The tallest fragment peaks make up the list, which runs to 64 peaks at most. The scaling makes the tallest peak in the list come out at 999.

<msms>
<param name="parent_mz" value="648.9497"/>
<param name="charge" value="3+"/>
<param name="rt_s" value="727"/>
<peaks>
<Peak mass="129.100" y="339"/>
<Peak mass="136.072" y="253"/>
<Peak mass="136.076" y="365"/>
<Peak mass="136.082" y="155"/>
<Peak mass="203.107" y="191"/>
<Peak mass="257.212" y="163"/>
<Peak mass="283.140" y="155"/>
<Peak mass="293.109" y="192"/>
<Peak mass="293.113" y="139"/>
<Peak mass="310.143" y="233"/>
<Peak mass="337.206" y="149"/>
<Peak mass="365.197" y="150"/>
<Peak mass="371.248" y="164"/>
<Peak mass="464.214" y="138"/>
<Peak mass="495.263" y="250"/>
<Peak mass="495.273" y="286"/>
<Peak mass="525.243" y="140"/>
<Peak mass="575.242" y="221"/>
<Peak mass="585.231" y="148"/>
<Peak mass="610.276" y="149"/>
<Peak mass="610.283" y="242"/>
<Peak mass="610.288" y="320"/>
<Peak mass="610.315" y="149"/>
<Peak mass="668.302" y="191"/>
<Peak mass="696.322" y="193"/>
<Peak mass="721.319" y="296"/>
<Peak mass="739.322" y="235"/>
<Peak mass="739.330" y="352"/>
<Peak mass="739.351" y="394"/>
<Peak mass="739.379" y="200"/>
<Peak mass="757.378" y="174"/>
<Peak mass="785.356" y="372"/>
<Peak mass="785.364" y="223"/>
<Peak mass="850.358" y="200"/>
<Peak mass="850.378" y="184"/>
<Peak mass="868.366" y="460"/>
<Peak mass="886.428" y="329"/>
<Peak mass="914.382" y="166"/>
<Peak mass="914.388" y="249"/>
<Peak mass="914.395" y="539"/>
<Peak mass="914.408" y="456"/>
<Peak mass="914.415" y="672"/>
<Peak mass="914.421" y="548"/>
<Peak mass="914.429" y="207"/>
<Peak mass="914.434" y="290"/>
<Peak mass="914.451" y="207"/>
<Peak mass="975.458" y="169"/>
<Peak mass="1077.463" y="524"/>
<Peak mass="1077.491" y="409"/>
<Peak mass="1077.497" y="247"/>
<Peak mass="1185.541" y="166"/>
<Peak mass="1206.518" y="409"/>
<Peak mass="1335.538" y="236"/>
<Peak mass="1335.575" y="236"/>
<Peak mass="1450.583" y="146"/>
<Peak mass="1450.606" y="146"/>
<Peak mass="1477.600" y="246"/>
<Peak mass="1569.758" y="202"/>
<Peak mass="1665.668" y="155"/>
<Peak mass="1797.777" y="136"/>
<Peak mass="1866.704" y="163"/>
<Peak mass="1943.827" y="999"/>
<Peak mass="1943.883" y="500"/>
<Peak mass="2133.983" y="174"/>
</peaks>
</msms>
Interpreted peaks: 310.14: y2; 495.26: y4; 610.28: y5; 739.32: y6; 868.37: y7; 365.20: b3; 785.36: b7; 914.42: b8; 1077.46: b9; 1206.52: b10; 1335.58: b11; 668.30: b11^2+; 1450.58: b12; 721.32: y6-H2O; 850.36: y7-H2O; 610.28: b5-NH3; 696.32: b6-H2O; 337.21: a3; 757.38: a7; 886.43: a8; 464.21: int(DGKY); 136.08: immonium Y
ID: AHRDFSAEYEEDGKYE-(amid) - 99%
Error: -0.7 ppm
Share of listed intensity explained: 35%
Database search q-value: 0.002

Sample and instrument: The origin of the sample is Homo sapiens. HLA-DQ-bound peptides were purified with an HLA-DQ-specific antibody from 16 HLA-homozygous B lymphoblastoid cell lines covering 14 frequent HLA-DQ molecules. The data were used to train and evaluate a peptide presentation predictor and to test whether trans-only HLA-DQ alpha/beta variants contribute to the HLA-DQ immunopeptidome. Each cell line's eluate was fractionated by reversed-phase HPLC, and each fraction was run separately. The sample: run type: fraction series; strain: IHW09023; material: HLA-homozygous B lymphoblastoid cells; medium: RPMI with 15% fetal bovine serum and sodium pyruvate; extract: HLA-DQ-bound peptides (SPVL3 antibody affinity eluate); fraction: RP-HPLC fraction 18. The peptides were measured without protease digestion. MS/MS acquired on TripleTOF 5600.